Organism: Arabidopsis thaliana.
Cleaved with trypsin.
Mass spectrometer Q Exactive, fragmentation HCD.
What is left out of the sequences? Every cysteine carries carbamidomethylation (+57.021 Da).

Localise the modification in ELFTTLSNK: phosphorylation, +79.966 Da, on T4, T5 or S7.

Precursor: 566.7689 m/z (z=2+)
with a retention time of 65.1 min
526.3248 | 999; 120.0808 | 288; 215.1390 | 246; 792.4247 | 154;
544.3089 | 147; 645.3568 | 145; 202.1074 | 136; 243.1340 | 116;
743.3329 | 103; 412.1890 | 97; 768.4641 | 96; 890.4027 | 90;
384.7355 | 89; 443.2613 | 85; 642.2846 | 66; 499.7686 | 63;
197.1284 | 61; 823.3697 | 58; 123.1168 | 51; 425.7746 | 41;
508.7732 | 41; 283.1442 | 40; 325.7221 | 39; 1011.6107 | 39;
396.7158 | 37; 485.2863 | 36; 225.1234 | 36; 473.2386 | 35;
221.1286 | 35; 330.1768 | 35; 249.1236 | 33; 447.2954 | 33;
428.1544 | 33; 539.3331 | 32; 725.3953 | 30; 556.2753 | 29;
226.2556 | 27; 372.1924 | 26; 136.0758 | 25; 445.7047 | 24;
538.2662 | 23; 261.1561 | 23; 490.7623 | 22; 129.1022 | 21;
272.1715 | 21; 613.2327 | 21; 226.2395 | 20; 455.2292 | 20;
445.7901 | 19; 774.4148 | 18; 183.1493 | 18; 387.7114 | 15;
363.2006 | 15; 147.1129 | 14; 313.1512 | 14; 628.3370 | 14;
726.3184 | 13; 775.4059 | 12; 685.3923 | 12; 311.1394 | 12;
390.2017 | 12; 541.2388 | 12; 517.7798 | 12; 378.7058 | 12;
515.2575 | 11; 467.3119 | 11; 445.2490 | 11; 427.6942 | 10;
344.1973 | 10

Take y3 at 428.1544 and y4 at 541.2388: this evidence fits S7 and not T5. Fits S7, not T4: y3 at 428.1544, y4 at 541.2388 and y5 at 642.2846. Result: site S7, ELFTTLS[Phospho]NK.

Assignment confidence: 99%
Peak assignments:
  147.1129 y1
  261.1561 y2
  428.1544 y3
  541.2388 y4
  642.2846 y5
  743.3329 y6
  890.4027 y7
  445.7047 y7++
  243.1340 b2
  390.2017 b3
  129.1022 y1-H2O
  330.1768 y3-H3PO4
  443.2613 y4-H3PO4
  544.3089 y5-H3PO4
  645.3568 y6-H3PO4
  792.4247 y7-H3PO4
  396.7158 y7-H3PO4++
  225.1234 b2-H2O
  372.1924 b3-H2O
  473.2386 b4-H2O
  215.1390 a2
  517.7798 p-H3PO4++
  221.1286 internal-FT-CO
  249.1236 internal-FT
  120.0808 F immonium